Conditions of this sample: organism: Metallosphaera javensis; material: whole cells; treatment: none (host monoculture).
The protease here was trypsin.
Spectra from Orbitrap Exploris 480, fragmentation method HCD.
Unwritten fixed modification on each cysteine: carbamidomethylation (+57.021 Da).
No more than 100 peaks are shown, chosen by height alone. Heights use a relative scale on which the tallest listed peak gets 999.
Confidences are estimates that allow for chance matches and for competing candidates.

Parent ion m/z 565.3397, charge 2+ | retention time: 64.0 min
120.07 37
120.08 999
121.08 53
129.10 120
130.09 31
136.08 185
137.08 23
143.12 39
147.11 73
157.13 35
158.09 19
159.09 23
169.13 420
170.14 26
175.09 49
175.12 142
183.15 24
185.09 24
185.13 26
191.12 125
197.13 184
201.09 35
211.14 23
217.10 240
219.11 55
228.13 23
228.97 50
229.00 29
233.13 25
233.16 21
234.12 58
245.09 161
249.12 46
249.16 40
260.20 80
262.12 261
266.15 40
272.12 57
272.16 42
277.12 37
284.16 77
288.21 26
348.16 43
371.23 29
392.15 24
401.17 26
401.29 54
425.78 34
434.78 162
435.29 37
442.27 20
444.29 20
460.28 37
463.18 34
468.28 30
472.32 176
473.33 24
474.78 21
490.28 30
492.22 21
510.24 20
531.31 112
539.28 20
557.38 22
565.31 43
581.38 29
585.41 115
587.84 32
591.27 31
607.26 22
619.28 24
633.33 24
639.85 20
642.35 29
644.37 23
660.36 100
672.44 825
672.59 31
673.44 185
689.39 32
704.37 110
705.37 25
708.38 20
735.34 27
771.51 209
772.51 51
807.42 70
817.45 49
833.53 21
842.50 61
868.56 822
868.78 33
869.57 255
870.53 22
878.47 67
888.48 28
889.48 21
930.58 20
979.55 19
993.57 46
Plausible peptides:
1. FNPVSLAILR - 0.99
Modifications: none
Monoisotopic mass: 1128.6655 Da
Precursor error: -0.6 ppm
Explained intensity: 65%
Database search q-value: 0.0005
Ion assignments: 175.12 is y1; 288.21 is y2; 401.29 is y3; 472.32 is y4; 585.41 is y5; 672.44 is y6; 771.51 is y7; 868.56 is y8; 434.78 is y8++; 262.12 is b2; 158.09 is y1-NH3; 425.78 is y8-H2O++; 245.09 is b2-NH3; 234.12 is a2; 157.13 is LA-CO internal; 169.13 is PV-CO internal; 185.13 is LA internal; 197.13 is PV internal; 266.15 is PVS-H2O internal; 272.16 is SLA internal; 284.16 is PVS internal; 371.23 is VSLA internal; 468.28 is PVSLA internal; 120.08 is imm F; 121.08 is imm F isotope; 170.14 is PV-CO internal isotope; 435.29 is y8++ isotope; 473.33 is y4 isotope; 673.44 is y6 isotope; 772.51 is y7 isotope; 869.57 is y8 isotope
Probable co-eluting peptide: LKDFEAIAFEAAELK (3+, m/z 565.64): 147.11 is y1; 260.20 is y2; 460.28 is y4; 531.31 is y5; 660.36 is y6; 704.37 is b6; 817.45 is b7; 888.48 is b8